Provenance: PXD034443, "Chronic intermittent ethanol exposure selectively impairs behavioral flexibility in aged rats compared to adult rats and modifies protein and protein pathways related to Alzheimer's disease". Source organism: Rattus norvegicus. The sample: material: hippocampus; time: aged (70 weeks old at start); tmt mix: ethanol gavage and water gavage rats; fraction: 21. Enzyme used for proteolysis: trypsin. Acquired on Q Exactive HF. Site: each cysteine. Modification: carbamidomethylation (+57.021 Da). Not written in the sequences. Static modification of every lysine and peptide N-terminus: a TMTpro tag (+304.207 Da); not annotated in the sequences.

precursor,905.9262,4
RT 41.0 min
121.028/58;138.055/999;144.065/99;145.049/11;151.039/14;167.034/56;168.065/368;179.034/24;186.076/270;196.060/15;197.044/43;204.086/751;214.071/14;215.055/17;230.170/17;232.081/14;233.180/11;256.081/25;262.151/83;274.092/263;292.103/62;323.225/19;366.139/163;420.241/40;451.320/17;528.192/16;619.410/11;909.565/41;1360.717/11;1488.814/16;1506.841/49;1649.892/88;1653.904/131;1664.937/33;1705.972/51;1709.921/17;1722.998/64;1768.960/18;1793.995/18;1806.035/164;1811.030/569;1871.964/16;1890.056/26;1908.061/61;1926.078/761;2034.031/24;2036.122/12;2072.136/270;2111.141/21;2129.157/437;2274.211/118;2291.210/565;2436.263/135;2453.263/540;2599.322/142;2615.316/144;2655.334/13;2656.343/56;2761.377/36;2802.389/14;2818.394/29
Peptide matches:
1. DGKPLLN(HexNAc4Hex4Fuc1NeuAc1)DSR, fairly confident
PTMs: an N-glycan of composition HexNAc4Hex4Fuc1NeuAc1 on N7
Molecular formula: C135[13C]14H248N22[15N]4O75
Calculated mass: 3619.6742 Da
Error: +0.4 ppm
Intensity explained: 73%
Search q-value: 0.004
Protein: Hepatic and glial cell adhesion molecule (Hepacam, A0A8I6B3X3)
Location: 183-192
Taxon: Rattus norvegicus
Observed mass: 3619.676 Da
Order taken from the database: G2-K3, P4-D8, S9-R10
Peak assignments:
121.028/58 "?";138.055/999 "HexNAc fragment";144.065/99 "HexNAc fragment";145.049/11 "?";151.039/14 "?";167.034/56 "?";168.065/368 "HexNAc-2H2O";179.034/24 "?";186.076/270 "HexNAc-H2O";196.060/15 "?";197.044/43 "?";204.086/751 "HexNAc";214.071/14 "?";215.055/17 "?";230.170/17 "?";232.081/14 "?";233.180/11 "?";256.081/25 "?";262.151/83 "y2";274.092/263 "NeuAc-H2O";292.103/62 "NeuAc";323.225/19 "?";366.139/163 "HexHexNAc";420.241/40 "b1";451.320/17 "?";528.192/16 "Hex2HexNAc";619.410/11 "?";909.565/41 "b3";1360.717/11 "?";1488.814/16 "?";1506.841/49 "?";1649.892/88 "?";1653.904/131 "?";1664.937/33 "?";1705.972/51 "?";1709.921/17 "?";1722.998/64 "Y0";1768.960/18 "?";1793.995/18 "?";1806.035/164 "?";1811.030/569 "?";1871.964/16 "?";1890.056/26 "?";1908.061/61 "?";1926.078/761 "Y1";2034.031/24 "?";2036.122/12 "?";2072.136/270 "Y1+Fuc";2111.141/21 "?";2129.157/437 "Y2";2274.211/118 "?";2291.210/565 "Y3";2436.263/135 "?";2453.263/540 "Y4";2599.322/142 "?";2615.316/144 "Y5";2655.334/13 "?";2656.343/56 "?";2761.377/36 "?";2802.389/14 "?";2818.394/29 "?"